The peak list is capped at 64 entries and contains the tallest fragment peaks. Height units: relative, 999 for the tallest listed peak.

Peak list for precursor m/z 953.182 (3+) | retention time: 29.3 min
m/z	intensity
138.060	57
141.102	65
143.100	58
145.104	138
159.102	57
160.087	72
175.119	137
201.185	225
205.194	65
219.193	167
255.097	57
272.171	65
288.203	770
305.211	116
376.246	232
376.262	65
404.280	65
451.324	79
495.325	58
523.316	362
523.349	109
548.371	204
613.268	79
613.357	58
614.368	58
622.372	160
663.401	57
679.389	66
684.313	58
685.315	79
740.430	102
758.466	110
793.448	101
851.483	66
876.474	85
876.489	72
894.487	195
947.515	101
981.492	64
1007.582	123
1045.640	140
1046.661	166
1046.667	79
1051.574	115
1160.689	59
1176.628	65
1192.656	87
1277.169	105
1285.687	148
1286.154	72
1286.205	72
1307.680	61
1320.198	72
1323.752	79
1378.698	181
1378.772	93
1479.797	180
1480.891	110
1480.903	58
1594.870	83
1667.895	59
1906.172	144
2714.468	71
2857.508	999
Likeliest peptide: (itraq8)-AFVGNTIGQAN(deam)GVYDK(itraq8)PLDLR
Estimated probability: 0.98
Mods: an iTRAQ 8-plex tag on the N-terminus, deamidation on N11 and an iTRAQ 8-plex tag on K16 | Monoisotopic mass: 2856.5595 Da | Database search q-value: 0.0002 | Precursor neutral mass: 2856.524 Da | Order not fixed by the main ion series: V3-N5, G8-Q9, G12-V13, D15-K16, P17-D19
Annotation: 175.119 y(1); 288.203 y(2); 613.357 y(5); 1160.689 y(7); 1323.752 y(8); 740.430 y(10) 2+; 1594.870 y(11); 376.246 b(1); 523.316 b(2); 793.448 b(5); 894.487 b(6); 1007.582 b(7); 1192.656 b(9); 1285.687 b(19) 2+; 876.489 b(6)-H2O; 1277.169 b(19)-NH3 2+; 495.325 a(2); 947.515 p-NH3 3+; 758.466 DK(itraq8)PL internal; 305.211 intact tag

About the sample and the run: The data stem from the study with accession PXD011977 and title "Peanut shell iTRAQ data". The analysed material came from Arachis hypogaea. Experimental condition: run type: fraction series; material: shell; extract: high-pH reversed-phase peptide fraction; itraq channels: mixed treatment conditions. Proteins were subjected to digestion with trypsin. These spectra were measured on TripleTOF 5600.